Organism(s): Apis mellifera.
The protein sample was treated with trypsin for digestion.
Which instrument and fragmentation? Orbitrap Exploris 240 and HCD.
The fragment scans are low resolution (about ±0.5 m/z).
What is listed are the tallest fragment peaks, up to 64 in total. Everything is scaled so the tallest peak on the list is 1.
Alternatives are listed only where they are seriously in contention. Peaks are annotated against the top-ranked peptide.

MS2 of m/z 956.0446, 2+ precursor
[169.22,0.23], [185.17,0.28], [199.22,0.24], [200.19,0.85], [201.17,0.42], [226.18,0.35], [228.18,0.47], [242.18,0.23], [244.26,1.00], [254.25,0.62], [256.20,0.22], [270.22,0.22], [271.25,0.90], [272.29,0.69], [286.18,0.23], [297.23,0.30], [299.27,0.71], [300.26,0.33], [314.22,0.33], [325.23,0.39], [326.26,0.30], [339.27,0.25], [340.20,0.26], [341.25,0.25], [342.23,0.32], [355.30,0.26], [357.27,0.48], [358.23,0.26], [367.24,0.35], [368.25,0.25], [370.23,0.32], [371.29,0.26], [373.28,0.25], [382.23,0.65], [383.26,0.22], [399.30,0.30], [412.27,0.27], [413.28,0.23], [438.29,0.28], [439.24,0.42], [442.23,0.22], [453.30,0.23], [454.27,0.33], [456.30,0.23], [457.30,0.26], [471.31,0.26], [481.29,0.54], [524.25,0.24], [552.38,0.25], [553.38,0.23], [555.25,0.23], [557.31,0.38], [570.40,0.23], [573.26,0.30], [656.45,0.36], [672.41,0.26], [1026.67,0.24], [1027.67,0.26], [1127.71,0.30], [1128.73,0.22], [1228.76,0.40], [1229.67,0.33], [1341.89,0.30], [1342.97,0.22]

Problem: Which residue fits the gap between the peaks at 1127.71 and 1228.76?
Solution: The observed gap, 101.05, agrees with the residue mass of threonine (T), 101.05.

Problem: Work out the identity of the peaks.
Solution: 200.19 -> b3 | 226.18 -> y2-H2O | 244.26 -> y2 | 271.25 -> a4 | 299.27 -> b4 | 339.27 -> y3-H2O | 340.20 -> y3-NH3 | 357.27 -> y3 | 370.23 -> b5 | 439.24 -> b6-H2O | 457.30 -> b6 | 552.38 -> b7-H2O | 557.31 -> y5 | 570.40 -> b7 | 656.45 -> y6 | 1026.67 -> y10 | 1127.71 -> y11 | 1128.73 -> y11 iso1 | 1228.76 -> y12 | 1229.67 -> y12 iso1 | 1341.89 -> y13 | 1342.97 -> y13 iso1

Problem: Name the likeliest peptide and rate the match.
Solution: AAGVASLLTTAEAVVAELPK (0.99)

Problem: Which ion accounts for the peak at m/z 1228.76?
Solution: m/z 1228.76 is y12: the last 12 residues (TTAEAVVAELPK), charge 1+.

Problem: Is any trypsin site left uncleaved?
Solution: Zero missed sites.

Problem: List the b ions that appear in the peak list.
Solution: b3, b4, b5, b6 and b7.

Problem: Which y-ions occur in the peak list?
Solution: y2, y3, y5, y6, y10, y11, y12 and y13.